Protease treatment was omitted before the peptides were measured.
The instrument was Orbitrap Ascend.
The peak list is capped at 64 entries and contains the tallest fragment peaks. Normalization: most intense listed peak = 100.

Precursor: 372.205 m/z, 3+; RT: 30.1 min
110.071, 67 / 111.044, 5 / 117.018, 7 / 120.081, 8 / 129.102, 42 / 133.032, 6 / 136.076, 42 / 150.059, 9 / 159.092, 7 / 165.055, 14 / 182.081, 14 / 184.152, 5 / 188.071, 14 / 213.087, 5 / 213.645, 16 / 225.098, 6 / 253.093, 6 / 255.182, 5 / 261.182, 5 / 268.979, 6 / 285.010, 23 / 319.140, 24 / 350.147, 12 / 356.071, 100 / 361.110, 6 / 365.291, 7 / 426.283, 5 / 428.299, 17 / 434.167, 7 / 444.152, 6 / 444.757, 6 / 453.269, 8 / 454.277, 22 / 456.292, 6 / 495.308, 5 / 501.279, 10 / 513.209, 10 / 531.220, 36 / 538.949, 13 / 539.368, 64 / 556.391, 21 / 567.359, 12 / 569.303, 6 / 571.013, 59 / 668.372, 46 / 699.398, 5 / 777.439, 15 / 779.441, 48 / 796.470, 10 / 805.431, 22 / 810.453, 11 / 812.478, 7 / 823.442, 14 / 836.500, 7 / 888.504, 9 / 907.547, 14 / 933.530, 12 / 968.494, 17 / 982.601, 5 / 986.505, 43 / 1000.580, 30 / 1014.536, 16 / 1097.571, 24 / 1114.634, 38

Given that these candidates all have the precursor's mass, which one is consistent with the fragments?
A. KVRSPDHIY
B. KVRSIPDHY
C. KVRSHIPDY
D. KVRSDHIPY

Choose B, KVRSIPDHY.

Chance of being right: 99%
Annotated peaks:
- imm(H), 110.071
- imm(Y), 136.076
- y1, 182.081
- y2, 319.140
- internal PDH, 350.147
- y3, 434.167
- b4-NH3, 454.277
- internal VRSI, 456.292
- y4-H2O, 513.209
- y4, 531.220
- b5-NH3, 567.359
- b7-NH3, 779.441
- b7, 796.470
- b8, 933.530
- y8-H2O, 968.494
- y8, 986.505